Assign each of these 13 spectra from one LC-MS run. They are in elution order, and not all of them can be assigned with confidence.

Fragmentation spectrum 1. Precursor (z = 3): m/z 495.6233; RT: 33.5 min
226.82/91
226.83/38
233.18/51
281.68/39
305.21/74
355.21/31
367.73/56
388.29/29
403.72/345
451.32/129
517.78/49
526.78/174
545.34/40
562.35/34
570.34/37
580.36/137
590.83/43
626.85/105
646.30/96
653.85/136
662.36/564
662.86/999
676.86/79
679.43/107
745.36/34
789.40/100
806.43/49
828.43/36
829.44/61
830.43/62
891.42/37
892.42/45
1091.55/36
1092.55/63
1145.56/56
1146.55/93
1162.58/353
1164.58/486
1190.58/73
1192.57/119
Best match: [TMTpro]-TREDVEK[TMTpro], 95%
Assigned peaks: y1 = 451.32, y2 = 580.36, y3 = 679.43, b2(2+) = 281.68, b4 = 806.43, b4(2+) = 403.72, b6(2+) = 517.78, y2-H2O = 562.35, b2-NH3 = 545.34, b4-NH3 = 789.40, whole tag = 305.21

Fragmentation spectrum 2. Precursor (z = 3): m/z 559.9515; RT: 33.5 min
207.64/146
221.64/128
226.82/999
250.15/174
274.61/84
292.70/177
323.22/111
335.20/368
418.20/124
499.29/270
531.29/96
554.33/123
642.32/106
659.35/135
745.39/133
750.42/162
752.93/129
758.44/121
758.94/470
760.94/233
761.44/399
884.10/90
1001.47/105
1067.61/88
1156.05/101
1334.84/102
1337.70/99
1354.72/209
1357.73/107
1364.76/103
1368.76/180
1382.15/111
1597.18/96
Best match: [TMTpro]-HGLGM[Oxidation]SDQIENR with an M+1 precursor, 99%
Assigned peaks: y3 = 418.20, y4 = 531.29, y5 = 659.35, b1(2+) = 221.64, b2 = 499.29, b2(2+) = 250.15, b4(2+) = 335.20, y5-NH3 = 642.32, y9-CH4SO = 1001.47

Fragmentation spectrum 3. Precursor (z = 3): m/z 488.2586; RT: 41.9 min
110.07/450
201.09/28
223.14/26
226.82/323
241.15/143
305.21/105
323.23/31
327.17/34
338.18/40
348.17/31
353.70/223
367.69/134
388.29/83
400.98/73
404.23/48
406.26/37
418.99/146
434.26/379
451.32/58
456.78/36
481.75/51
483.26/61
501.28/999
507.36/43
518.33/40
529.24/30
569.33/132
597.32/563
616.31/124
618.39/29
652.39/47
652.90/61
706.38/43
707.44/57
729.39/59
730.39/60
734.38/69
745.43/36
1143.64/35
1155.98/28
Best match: [TMTpro]-Q[Deamidated]YHIDPSAAR, 99%
Assigned peaks: y4 = 404.23, y5 = 501.28, y6 = 616.31, y7 = 729.39, b1 = 434.26, b2 = 597.32, b3 = 734.38, b3(2+) = 367.69, b5(2+) = 481.75, y5-H2O = 483.26, a1 = 406.26, a2 = 569.33, a3 = 706.38, int PSAA = 327.17, int YHID = 529.24, imm. H = 110.07, whole tag = 305.21

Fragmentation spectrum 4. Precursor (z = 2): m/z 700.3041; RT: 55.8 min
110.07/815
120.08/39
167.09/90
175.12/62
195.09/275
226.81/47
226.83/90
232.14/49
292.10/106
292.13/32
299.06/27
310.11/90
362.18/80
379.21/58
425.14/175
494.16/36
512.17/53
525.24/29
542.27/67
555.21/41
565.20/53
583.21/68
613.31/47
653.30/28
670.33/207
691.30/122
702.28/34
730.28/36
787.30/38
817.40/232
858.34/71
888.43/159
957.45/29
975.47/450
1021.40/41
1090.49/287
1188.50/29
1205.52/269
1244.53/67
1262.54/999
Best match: HGDDSAFGAYFGR, 99%
Assigned peaks: y1 = 175.12, y2 = 232.14, y3 = 379.21, y4 = 542.27, y5 = 613.31, y6 = 670.33, y7 = 817.40, y8 = 888.43, y9 = 975.47, y10 = 1090.49, y11 = 1205.52, y12 = 1262.54, b2 = 195.09, b3 = 310.11, b4 = 425.14, b5 = 512.17, b6 = 583.21, b7 = 730.28, b8 = 787.30, b9 = 858.34, b10 = 1021.40, y3-NH3 = 362.18, y4-NH3 = 525.24, y6-NH3 = 653.30, y9-H2O = 957.45, y11-NH3 = 1188.50, y12-H2O = 1244.53, b5-H2O = 494.16, b6-H2O = 565.20, a2 = 167.09, a6 = 555.21, a7 = 702.28, p-H2O(2+) = 691.30, int GAY = 292.13, imm. H = 110.07, imm. F = 120.08

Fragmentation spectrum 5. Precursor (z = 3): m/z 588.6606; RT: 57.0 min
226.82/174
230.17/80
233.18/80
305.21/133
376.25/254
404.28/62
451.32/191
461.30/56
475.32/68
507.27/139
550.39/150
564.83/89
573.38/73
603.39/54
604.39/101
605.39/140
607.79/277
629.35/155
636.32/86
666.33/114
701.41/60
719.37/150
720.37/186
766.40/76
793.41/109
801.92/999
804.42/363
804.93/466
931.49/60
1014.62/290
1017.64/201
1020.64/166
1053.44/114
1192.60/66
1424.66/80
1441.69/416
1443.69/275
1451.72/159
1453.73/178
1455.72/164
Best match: none found

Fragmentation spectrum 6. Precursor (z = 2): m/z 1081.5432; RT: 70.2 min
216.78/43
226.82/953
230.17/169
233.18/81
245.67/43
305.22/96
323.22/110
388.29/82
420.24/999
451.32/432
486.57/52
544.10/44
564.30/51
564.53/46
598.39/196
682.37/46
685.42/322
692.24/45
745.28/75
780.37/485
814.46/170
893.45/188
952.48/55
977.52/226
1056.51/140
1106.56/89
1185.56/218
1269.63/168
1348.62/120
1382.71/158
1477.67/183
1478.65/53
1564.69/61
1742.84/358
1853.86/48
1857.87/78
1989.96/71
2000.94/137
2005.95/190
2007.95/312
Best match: [TMTpro]-N[Deamidated]GSTDIYEYESFK[TMTpro], 99%
Assigned peaks: y1 = 451.32, y2 = 598.39, y3 = 685.42, y4 = 814.46, y5 = 977.52, y6 = 1106.56, y7 = 1269.63, y8 = 1382.71, y12 = 1742.84, b1 = 420.24, b3 = 564.30, b5 = 780.37, b6 = 893.45, b7 = 1056.51, b8 = 1185.56, b9 = 1348.62, b10 = 1477.67, b11 = 1564.69, whole tag = 305.22

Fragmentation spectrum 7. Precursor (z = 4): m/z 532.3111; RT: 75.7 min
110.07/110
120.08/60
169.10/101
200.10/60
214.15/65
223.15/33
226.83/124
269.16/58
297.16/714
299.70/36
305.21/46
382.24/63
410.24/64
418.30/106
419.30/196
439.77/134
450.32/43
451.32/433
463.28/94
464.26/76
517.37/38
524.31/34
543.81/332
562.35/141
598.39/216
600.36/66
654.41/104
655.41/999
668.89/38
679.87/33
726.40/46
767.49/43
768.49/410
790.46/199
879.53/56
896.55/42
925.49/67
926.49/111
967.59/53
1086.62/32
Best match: no reliable match

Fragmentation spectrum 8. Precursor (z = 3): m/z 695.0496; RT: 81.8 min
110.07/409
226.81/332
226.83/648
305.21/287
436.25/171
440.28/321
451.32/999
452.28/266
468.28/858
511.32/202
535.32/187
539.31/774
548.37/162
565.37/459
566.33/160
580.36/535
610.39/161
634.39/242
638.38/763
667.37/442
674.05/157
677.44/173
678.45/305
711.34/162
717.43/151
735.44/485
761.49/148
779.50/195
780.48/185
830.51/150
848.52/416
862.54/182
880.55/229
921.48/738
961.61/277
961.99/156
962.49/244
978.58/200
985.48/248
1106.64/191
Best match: [TMTpro]-MVVTLIHPIAM[Oxidation]DD[Dehydrated]GLR, 20% or [TMTpro]-MVVTLIHPIAM[Oxidation]D[Dehydrated]DGLR, 20%
Assigned peaks, taking the likeliest candidate: y9 = 985.48, b1 = 436.25, b2 = 535.32, b3 = 634.39, b4 = 735.44, b5 = 848.52, b6 = 961.61, y7-CH4SO = 711.34, y9-CH4SO = 921.48, b4-H2O = 717.43, b5-H2O = 830.51, imm. H = 110.07, whole tag = 305.21

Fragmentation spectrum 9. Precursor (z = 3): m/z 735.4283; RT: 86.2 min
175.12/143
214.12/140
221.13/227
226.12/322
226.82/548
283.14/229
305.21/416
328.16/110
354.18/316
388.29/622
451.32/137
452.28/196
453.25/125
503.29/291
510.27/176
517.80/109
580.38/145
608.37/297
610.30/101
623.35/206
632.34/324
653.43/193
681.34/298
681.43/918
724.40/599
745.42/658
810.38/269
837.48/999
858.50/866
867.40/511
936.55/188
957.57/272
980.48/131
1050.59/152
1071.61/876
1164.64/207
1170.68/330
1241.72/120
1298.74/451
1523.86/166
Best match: TFK[TMTpro]PQGAVNVILESALGR, 99%
Assigned peaks: y1 = 175.12, y5 = 503.29, y6 = 632.34, y7 = 745.42, y8 = 858.50, y9 = 957.57, y10 = 1071.61, y11 = 1170.68, y12 = 1241.72, y13 = 1298.74, y15 = 1523.86, b3 = 681.43, b7(2+) = 517.80, a2 = 221.13, a3 = 653.43, int VN = 214.12, int PQ = 226.12, int PQG = 283.14, int PQGA = 354.18, int PQGAV = 453.25, int FK[TMTpro] = 580.38, whole tag = 305.21

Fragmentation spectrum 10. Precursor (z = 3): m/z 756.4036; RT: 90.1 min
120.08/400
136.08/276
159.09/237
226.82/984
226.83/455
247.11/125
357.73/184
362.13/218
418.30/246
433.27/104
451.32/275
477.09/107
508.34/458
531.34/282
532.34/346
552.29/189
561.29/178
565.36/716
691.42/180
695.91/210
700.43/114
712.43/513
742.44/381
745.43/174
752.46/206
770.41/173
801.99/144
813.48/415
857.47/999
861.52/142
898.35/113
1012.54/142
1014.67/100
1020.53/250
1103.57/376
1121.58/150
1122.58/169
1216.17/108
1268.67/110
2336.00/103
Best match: [TMTpro]-LAD[Dehydrated]GVDYTFWTFGGK[TMTpro], 85%
Assigned peaks: y1 = 451.32, y2 = 508.34, y3 = 565.36, y4 = 712.43, y5 = 813.48, y12(3+) = 561.29, b1 = 418.30, b5 = 742.44, b6 = 857.47, b7 = 1020.53, b8 = 1121.58, b8-H2O = 1103.57, imm. F = 120.08, imm. Y = 136.08, imm. W = 159.09, b8 iso1 = 1122.58

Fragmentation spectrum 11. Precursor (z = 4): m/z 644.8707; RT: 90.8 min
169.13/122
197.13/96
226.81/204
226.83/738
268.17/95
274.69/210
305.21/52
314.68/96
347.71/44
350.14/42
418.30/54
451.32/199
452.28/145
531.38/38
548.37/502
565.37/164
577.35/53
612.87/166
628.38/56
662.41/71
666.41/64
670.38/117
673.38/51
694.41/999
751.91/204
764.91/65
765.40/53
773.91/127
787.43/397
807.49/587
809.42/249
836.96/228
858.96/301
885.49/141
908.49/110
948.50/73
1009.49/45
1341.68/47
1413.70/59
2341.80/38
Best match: none found

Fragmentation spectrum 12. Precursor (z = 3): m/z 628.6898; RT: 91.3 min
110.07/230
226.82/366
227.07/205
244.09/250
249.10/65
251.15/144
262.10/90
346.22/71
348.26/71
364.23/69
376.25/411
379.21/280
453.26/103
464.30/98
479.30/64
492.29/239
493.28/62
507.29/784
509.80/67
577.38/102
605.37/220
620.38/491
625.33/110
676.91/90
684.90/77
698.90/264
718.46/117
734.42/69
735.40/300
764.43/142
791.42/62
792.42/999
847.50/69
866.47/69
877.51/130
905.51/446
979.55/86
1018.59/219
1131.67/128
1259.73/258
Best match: [TMTpro]-AMLN[Deamidated]GILLQHLLEN, 98%
Assigned peaks: y2 = 262.10, y5 = 625.33, y7 = 866.47, y8 = 979.55, b1 = 376.25, b2 = 507.29, b3 = 620.38, b4 = 735.40, b5 = 792.42, b6 = 905.51, b7 = 1018.59, b8 = 1131.67, b9 = 1259.73, b10(2+) = 698.90, y2-H2O = 244.09, a1 = 348.26, a2 = 479.30, a5 = 764.43, a6 = 877.51, int HL = 251.15, int HLL = 364.23, int LQH = 379.21, int LLQH = 492.29, int HLLE = 493.28, imm. H = 110.07

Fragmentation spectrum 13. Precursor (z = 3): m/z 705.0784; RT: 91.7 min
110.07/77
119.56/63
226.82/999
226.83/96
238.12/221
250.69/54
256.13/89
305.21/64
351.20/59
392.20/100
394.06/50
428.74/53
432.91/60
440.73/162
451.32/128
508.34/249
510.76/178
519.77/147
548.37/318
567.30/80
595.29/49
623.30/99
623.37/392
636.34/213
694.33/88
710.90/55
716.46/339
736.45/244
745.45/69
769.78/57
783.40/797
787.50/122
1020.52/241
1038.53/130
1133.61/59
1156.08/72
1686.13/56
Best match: [TMTpro]-MAEFPASLLILN[Deamidated]GK[TMTpro], 85%
Assigned peaks: y1 = 451.32, y2 = 508.34, y3 = 623.37, y4 = 736.45, b3 = 636.34, b4 = 783.40, b7 = 1038.53, b7-H2O = 1020.52, b8-H2O = 1133.61, int PAS-H2O = 238.12, int PAS = 256.13, whole tag = 305.21

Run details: For digestion, trypsin was used. Acquisition was done on Orbitrap Fusion Lumos.